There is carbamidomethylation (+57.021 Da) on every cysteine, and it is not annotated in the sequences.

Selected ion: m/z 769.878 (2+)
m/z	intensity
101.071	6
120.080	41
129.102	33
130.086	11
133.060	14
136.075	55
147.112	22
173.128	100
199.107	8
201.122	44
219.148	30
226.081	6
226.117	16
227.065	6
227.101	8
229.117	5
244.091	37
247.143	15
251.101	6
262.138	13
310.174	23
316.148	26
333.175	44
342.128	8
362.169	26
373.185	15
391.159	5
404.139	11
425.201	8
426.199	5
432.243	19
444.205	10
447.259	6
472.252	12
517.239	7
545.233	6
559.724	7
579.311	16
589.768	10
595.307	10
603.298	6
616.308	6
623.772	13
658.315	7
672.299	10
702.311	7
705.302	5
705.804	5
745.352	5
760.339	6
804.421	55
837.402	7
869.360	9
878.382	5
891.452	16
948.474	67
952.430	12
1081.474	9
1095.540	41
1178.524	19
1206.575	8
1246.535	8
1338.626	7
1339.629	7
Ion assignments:
y1	147.112
y2	262.138
y3	333.175
y4	432.243
y5	579.311
y7	804.421
y8	891.452
y9	948.474
y10	1095.540
y12	1338.626
b2	201.122
b3	316.148
b4	444.205
b11	1206.575
y1-H2O	129.102
y1-NH3	130.086
y11-H2O++	603.298
b4-H2O	426.199
a2	173.128
int. FV-CO	219.148
int. PQ	226.117
int. LD	229.117
int. DQ	244.091
int. FV	247.143
int. PQF	373.185
int. DQF	391.159
int. PQFV	472.252
int. PQFVAD	658.315
imm(Q)	101.071
imm(F)	120.080
y12 isotope	1339.629
Peptide matches:
- SLDQFGSPQFVADK (confidence 99%)
Mods: none
Bond coverage: 11 of 13
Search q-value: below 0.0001
Measured neutral mass: 1537.741 Da

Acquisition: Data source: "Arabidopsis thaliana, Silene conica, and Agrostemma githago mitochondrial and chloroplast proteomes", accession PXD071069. Digestion was done with trypsin. Mass spectrometer Q Exactive HF, fragmentation HCD.